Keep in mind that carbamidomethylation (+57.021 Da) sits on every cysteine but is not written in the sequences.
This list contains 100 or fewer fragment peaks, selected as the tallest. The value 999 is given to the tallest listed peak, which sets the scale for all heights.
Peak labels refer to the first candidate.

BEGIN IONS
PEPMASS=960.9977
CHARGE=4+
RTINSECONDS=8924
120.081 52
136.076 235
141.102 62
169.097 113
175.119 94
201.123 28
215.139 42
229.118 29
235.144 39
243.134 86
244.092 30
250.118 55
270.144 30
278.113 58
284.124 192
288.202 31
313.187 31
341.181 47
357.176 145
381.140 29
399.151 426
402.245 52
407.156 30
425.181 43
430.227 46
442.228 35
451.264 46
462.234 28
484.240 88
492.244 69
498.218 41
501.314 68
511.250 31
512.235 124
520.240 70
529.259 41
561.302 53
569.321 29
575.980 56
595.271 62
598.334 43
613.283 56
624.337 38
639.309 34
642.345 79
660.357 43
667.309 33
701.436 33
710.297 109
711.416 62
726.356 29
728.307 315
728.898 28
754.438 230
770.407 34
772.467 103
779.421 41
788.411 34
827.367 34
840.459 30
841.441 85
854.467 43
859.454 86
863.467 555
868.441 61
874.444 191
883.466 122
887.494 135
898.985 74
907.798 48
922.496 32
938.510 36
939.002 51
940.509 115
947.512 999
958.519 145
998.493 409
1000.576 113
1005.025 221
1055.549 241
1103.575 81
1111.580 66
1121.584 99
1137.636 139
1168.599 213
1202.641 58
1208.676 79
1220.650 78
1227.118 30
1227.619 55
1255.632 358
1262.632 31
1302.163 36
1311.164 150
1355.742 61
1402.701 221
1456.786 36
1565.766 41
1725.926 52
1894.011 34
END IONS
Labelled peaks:
120.081,immonium F
136.076,immonium Y
141.102,internal PA-CO
169.097,internal PA
175.119,y1
201.123,internal SI
215.139,internal IT
229.118,internal DL
270.144,internal PAT
284.124,internal PAD
313.187,internal IQA
341.181,b4-H2O
399.151,internal PADD
402.245,y3
430.227,internal TSIQ
442.228,b5-H2O
462.234,internal QAVY
501.314,y4
512.235,internal PADDL
529.259,b6-H2O
569.321,y10++
575.980,y16+++
613.283,internal PADDLT
642.345,b7-H2O
660.357,b7
701.436,y6
728.898,y13++
770.407,b8-H2O
772.467,y7
779.421,y14++
788.411,b8
841.441,b9-H2O
854.467,y16-H2O++
859.454,b9
863.467,y16++
874.444,y25+++
887.494,y8
898.985,y17++
938.510,y18-H2O++
939.002,y18-NH3++
940.509,b10-H2O
947.512,y18++
958.519,b10
1000.576,y9
1005.025,y19++
1055.549,y20++
1103.575,b11-H2O
1121.584,b11
1137.636,y10
1202.641,b12-H2O
1208.676,y11
1220.650,b12
1227.118,y23++
1227.619,y23++ isotope
1262.632,y24++
1302.163,y25-H2O++
1311.164,y25++
1355.742,y12
1456.786,y13
1725.926,y16
1894.011,y18
Possible sequences:
1. TGSITSIQAVYVPADDLTDPAPATTFAHLDATVVLNR: almost certain
Mass error: +0.9 ppm
Explained intensity: 65%
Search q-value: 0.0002
Precursor neutral mass: 3839.962 Da

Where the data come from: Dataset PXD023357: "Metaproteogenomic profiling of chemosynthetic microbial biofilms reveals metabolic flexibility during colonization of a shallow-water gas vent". The sample: organism: microbial mat metagenome (Epsilon- and Gammaproteobacteria); material: filamentous microbial biofilm; setting: shallow-water marine gas vent, about 3 m depth; extract: total protein, Laemmli buffer and urea, in-gel trypsin digest; method: label-free nanoLC-MS/MS, C18, Q Exactive HF, data-dependent acquisition. The peptides result from digestion with trypsin.